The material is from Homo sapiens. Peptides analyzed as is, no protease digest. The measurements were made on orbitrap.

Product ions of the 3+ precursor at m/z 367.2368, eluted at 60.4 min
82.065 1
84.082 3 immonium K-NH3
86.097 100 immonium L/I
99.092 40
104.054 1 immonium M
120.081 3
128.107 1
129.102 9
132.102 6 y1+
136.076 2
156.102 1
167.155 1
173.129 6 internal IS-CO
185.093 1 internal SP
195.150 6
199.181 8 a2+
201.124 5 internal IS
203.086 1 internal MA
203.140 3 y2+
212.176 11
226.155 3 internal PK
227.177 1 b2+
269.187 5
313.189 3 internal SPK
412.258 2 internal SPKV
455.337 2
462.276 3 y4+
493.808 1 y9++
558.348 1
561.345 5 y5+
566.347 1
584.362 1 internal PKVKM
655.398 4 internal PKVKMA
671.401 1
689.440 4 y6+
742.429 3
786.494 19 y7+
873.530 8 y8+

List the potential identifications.
IISPKVKMAL
Est. probability: 0.99